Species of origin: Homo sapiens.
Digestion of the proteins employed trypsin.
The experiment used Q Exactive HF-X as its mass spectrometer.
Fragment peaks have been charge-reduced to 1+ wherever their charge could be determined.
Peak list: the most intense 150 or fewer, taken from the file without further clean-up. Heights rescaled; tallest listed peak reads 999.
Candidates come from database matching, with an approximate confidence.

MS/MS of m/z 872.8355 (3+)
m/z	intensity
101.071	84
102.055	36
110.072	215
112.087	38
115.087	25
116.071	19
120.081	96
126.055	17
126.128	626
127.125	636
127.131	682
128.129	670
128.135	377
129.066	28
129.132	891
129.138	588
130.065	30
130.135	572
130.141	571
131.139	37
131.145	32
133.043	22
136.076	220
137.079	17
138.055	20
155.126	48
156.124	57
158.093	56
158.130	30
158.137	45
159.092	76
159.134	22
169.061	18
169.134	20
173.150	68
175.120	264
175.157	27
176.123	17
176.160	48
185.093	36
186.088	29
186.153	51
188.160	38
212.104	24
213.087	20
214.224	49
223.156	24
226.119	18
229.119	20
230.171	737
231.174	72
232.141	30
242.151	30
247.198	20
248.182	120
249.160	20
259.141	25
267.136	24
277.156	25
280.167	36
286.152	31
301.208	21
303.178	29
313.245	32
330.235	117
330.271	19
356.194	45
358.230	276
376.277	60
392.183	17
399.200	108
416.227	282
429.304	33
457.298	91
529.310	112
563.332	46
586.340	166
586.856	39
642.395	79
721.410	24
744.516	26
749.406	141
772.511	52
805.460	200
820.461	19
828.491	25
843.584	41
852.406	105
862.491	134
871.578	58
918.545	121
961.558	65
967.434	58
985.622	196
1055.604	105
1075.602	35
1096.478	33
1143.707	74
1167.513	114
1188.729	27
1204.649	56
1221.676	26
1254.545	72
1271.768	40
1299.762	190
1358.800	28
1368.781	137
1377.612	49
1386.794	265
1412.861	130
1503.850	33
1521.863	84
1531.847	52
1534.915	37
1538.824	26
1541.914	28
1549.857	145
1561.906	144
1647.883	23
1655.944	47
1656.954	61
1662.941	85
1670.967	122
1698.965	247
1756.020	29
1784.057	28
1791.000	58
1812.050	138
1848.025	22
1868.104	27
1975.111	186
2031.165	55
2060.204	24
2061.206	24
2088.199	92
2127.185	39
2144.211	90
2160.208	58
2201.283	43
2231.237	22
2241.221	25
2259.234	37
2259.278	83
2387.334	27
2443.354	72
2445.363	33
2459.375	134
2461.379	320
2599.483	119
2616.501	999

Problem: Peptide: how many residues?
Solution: 18 residues.

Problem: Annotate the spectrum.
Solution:
- prec, 2616.501
- reporter ion, 129.132
- tag ion, 230.171
- reporter ion, 127.131
- reporter ion, 128.129
- reporter ion, 127.125
- reporter ion, 126.128
- reporter ion, 129.138
- reporter ion, 130.135
- reporter ion, 130.141
- reporter ion, 128.135
- y4, 416.227
- b1, 358.230
- y1, 175.120
- b10, 1698.965
- Imm-Y, 136.076
- Imm-H, 110.072
- y7, 805.460
- b12, 1975.111
- b3, 586.340
- b9, 1561.906
- b4, 749.406
- b11, 1812.050
- b5, 862.491
- y10, 1412.861
- a10, 1670.967
- y8, 918.545
- a1, 330.235
- y5, 529.310
- y4-NH3, 399.200
- y9, 1055.604
- b13, 2088.199
- b2, 457.298
- Imm-Q, 101.071
- y17, 2259.278
- y6, 642.395
- tag ion iso1, 231.174
- b6, 961.558
- y12 iso1, 1656.954
- y16, 2160.208
- y1-NH3, 158.093
- b8, 1204.649
- y15, 2031.165
- y12, 1655.944
- b14, 2201.283
- Imm-R-NH3, 112.087
- reporter ion, 131.139
- Imm-E, 102.055
- internal PS, 185.093
- b7, 1075.602
- a2, 429.304
- reporter ion, 131.145
- y2, 232.141
- y11, 1541.914
- a11, 1784.057
- y14, 1868.104
- internal YL, 277.156
- a13, 2060.204
- a13 iso1, 2061.206
- a4, 721.410
- internal VE, 229.119
- internal YL-CO, 249.160
- Imm-Y iso1, 137.079
- y1 iso1, 176.123
- internal VEY, 392.183

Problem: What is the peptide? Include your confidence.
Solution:
1. (+229.16)-QVEYLVNEK(+229.16)HIYLLPSGR (very high, 99%)

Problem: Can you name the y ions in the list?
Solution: y1, y2, y4, y5, y6, y7, y8, y9, y10, y11, y12, y14, y15, y16 and y17.

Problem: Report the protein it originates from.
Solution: Aspartate aminotransferase, cytoplasmic (GOT1, P17174), residues 370 to 387.